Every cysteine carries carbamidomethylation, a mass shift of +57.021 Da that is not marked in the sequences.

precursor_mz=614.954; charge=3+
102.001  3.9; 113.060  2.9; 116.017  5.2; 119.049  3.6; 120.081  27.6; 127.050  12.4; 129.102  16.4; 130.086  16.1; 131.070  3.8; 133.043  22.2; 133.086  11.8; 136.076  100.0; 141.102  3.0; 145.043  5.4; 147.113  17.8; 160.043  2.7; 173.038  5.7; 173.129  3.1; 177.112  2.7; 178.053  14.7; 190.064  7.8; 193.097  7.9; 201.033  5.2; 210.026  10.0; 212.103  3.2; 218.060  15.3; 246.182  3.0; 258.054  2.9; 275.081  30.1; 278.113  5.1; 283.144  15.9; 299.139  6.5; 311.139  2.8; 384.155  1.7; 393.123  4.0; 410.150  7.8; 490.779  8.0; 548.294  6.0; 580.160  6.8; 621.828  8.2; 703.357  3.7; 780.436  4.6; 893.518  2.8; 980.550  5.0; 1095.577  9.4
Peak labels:
147.113	y1 +K
246.182	y2 +V
780.436	y6
893.518	y7 +I
980.550	y8 +S
490.779	y8^2
1095.577	y9 +N[Deamidated]
548.294	y9^2
621.828	y10^2 +F
703.357	y11^2 +Y
218.060	b2 +CG
275.081	b3 +G
129.102	y1-H2O
130.086	y1-NH3
133.043	a1
190.064	a2
278.113	internal GGY
283.144	internal YF-CO
311.139	internal YF
384.155	internal GYY
120.081	imm(F)
136.076	imm(Y)
Call: CGGYYFN[Deamidated]SIYRTNVK
Probability correct: 0.99
PTMs: deamidation on N7 | Elemental formula: C83H119N21O25S | Matched intensity: 71% | Bonds covered: 10 of 14 | Observed mass: 1841.840 Da

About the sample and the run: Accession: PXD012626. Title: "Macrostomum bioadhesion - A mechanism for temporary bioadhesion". The sample derives from Macrostomum lignano. Recorded for this sample: strain: DV1; material: adhesive footprints. Digestion enzyme: trypsin. Precursors were fragmented using HCD; instrument: Q Exactive.